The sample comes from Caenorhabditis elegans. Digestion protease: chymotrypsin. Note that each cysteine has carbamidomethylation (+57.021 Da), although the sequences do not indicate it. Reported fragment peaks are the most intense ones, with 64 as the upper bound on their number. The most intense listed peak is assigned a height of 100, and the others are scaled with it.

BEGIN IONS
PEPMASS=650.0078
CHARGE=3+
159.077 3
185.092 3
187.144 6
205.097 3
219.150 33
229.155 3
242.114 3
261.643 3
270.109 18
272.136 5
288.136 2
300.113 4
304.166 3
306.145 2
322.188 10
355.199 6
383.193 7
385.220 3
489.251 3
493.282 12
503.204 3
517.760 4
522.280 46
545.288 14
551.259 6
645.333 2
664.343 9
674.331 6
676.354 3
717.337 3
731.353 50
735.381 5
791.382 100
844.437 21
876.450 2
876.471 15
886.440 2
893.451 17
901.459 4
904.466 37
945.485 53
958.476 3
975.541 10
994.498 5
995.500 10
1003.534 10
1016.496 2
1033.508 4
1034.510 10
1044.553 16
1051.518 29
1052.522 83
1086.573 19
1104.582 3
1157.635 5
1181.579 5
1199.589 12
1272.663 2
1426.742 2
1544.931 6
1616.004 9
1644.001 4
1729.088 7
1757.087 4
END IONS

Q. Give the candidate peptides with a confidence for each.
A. RDIHPGDLVTIGECRPL (near certain, 99%)

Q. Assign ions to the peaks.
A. y2 at 229.16, y4 at 545.29, y5 at 674.33, y6 at 731.35, y7 at 844.44, y8 at 945.49, y9 at 1044.55, y10 at 1157.64, y11 at 1272.66, y13 at 1426.74, b2 at 272.14, b3 at 385.22, b4 at 522.28, b4(2+) at 261.64, b6 at 676.35, b7 at 791.38, b8 at 904.47, b9 at 1003.53, b10 at 1104.58, b10-H2O at 1086.57, a8 at 876.47, a9 at 975.54, PGD internal at 270.11, PGDL internal at 383.19, GECR internal at 503.20